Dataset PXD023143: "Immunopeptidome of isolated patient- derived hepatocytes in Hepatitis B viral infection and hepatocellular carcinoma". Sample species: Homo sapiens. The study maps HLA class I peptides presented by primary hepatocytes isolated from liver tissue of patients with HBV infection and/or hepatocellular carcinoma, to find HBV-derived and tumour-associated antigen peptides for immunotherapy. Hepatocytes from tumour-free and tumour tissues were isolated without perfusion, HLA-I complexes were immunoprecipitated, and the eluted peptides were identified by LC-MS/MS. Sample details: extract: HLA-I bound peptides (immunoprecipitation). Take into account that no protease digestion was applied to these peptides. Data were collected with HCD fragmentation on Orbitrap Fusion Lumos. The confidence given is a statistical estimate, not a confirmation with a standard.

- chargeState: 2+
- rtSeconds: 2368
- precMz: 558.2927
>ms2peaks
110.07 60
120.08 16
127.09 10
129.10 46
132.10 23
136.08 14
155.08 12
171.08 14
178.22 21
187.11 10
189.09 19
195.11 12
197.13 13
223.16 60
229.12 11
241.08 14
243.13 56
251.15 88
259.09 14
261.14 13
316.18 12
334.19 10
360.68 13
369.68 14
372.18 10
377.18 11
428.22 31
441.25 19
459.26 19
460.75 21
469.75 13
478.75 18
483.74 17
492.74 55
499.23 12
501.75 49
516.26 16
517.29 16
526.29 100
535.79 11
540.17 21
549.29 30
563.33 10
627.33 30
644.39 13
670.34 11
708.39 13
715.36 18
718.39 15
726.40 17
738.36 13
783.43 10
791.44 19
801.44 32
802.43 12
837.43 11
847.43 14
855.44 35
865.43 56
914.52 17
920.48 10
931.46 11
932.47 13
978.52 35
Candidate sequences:
#1 HLM[Oxidation]TKVEEL (prob. 0.99)
Formula: C48H82N12O16S
Calculated monoisotopic mass: 1114.5692 Da
Precursor mass error: +1.4 ppm
Cleavages seen: 7 of 8
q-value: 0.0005
Protein match: FK506-binding protein 15 (FKBP15, Q5T1M5)
Location: 532-540
Organism: Homo sapiens
Neutral mass: 1114.571 Da
Residues the ladder does not order: M3-T4
Fragment assignments: precursor-CH4SO^2+ (526.29); b2 (251.15); imm(H) (110.07); a2 (223.16); y7 (865.43); y2-H2O (243.13); b8^2+ (492.74); y8 (978.52); b7 (855.44); y7-CH4SO (801.44); b7^2+ (428.22); precursor-H2O^2+ (549.29); b5 (627.33); y1 (132.10); b7-CH4SO (791.44); b8-H2O^2+ (483.74); y8-CH4SO (914.52); b6 (726.40); EE internal (259.09); y7-H2O (847.43); EE-H2O internal (241.08); b6-H2O (708.39); y2 (261.14); b4 (499.23); b7-H2O (837.43); M[Oxidation]TK internal (377.18); VE internal (229.12); y3-H2O (372.18); b5-CH4SO (563.33); b3-CH4SO (334.19); b8-CH4SO (920.48)